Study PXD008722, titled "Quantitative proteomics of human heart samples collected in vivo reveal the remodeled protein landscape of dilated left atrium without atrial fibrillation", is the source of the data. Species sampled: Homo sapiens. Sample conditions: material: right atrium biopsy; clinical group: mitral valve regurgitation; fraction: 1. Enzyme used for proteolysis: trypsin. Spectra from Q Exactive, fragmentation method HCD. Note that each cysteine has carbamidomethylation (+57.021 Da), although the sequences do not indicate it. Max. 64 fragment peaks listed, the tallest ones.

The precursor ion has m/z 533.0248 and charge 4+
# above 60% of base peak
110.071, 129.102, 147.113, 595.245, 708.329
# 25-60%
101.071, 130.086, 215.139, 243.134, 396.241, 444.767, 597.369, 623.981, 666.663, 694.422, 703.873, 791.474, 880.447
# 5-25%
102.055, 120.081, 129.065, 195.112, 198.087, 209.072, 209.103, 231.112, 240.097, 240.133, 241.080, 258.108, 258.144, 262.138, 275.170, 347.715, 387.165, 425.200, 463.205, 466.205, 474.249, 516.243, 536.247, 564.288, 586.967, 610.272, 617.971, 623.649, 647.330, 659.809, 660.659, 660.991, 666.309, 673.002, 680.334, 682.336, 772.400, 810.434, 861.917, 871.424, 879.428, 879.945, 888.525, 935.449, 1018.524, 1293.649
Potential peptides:
- IEQSQHLFQAHKEKYDK (99%)
Mods: none | Error: -0.0 ppm | Bonds covered: 12 of 16 | Species: Homo sapiens | Order taken from the database: I1-E2, S4-Q5, F8-Q9, E13-K14
Fragment annotation: 147.11 y1, 262.14 y2, 425.20 y3, 682.34 y5, 810.43 y6, 474.25 y7(2+), 1018.52 y8, 1293.65 y10, 647.33 y10(2+), 703.87 y11(2+), 772.40 y12(2+), 879.95 y14(2+), 586.97 y14(3+), 243.13 b2, 129.10 y1-H2O, 130.09 y1-NH3, 871.42 y14-NH3(2+), 215.14 a2, 101.07 imm. Q, 102.06 imm. E, 110.07 imm. H, 120.08 imm. F, 880.45 y14(2+) isotope